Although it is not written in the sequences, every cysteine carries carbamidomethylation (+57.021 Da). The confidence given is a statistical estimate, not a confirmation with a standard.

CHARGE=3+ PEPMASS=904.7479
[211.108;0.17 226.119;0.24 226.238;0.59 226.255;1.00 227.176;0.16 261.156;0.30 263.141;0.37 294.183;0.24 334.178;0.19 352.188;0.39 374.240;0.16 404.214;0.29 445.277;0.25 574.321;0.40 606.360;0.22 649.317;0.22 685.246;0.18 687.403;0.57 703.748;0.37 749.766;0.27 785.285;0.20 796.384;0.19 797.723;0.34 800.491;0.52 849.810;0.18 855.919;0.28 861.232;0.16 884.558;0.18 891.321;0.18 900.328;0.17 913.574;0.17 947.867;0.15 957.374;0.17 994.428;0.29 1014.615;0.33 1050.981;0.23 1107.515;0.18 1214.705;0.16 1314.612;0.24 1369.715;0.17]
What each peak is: 261.16 (y2), 374.24 (y3), 445.28 (y4), 574.32 (y5), 685.25 (b11++), 687.40 (y6), 749.77 (b12++), 785.29 (b13++), 800.49 (y7), 849.81 (b14++), 891.32 (b15-H2O++), 900.33 (b15++), 913.57 (y8), 947.87 (b16-H2O++), 1014.62 (y9), 1214.71 (y11)
Proposed sequence: AVCCM[Oxidation]HM[Oxidation]GNFEEAETLLLEALNK
ID confidence: 0.99
Mass error: +5.7 ppm; Share of listed intensity explained: 38%; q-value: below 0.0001; From protein: Coatomer subunit epsilon-1 (At1g30630, Q9SA78); Organism: Arabidopsis thaliana; Residues the ladder does not order: A1-E11, N22-K23

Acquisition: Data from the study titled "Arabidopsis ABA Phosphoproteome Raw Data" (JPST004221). This one is from Arabidopsis thaliana. Phosphopeptides enriched by HAMMOC (hydroxy acid-modified metal oxide chromatography); label-free quantification by data-dependent acquisition on a Q Exactive. Sample details: strain: Col-0; genotype: wild type; material: shoot; treatment: abscisic acid (ABA); dose: 50 µM; time: 90 min; extract: phosphopeptide enrichment (HAMMOC). Protease: trypsin. Precursors were fragmented using HCD; instrument: Q Exactive.